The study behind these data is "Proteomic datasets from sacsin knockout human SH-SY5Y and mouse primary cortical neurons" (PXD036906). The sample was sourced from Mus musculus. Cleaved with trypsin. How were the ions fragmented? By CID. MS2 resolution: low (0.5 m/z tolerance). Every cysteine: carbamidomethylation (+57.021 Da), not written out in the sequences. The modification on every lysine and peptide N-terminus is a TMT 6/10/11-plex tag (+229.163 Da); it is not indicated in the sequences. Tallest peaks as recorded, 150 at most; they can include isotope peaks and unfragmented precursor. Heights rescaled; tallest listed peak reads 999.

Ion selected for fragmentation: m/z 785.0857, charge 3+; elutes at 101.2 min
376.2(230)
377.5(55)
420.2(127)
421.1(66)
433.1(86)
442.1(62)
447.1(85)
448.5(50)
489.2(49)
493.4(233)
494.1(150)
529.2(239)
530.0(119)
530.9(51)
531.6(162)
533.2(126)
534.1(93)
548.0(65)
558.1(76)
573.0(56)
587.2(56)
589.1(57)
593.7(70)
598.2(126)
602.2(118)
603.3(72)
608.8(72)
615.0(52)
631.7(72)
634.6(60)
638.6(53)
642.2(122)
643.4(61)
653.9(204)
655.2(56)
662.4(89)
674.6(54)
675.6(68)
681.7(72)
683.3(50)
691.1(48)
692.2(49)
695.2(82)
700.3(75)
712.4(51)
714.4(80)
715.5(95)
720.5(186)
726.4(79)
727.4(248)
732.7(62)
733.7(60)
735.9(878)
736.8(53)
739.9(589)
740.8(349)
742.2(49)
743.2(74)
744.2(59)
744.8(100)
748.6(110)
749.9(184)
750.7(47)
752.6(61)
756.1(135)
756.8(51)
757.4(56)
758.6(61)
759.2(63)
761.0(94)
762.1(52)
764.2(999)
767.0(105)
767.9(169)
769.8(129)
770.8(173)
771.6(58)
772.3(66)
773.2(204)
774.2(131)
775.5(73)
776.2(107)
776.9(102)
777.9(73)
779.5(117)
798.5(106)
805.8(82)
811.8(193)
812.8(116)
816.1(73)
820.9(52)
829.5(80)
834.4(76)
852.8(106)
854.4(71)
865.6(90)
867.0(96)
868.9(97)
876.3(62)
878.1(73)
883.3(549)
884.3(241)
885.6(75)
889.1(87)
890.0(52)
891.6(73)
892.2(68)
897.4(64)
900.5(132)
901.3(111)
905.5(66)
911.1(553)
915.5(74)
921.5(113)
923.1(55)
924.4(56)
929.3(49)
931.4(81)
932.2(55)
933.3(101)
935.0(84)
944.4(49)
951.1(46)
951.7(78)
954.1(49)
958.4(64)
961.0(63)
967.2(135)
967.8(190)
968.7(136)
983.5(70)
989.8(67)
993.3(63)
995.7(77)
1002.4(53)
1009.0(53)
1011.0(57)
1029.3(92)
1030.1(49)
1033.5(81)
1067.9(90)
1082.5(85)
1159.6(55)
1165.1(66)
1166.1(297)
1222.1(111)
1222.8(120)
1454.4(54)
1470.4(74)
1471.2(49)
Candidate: LIADLQPNTEYSFVLMNR
P(correct): 90%
Other possibilities: -
Modified residues: only the fixed ones
Chemical formula: C103[13C]4H170N25[15N]O31S
Precursor mass error: +0.1 ppm
Bond coverage: 6 of 17
Source protein: Receptor-type tyrosine-protein phosphatase F (Ptprf, A2A8L5)
Location: 1054-1071
Taxon: Mus musculus
Measured neutral mass: 2352.235 Da
Stretches of unproven order: L1-D4, L5-Q6, P7-Y11, F13-V14, M16-R18
Fragment matches: y3 (420.2) | y4 (533.2) | b4 (642.2) | b4 13C (643.4) | y12^2+ (735.9) | b11^2+ (744.8) | y6 (779.5) | b6-H2O (865.6) | b6 (883.3) | b6 13C (884.3) | b14^2+ (911.1) | b15^2+ (967.8)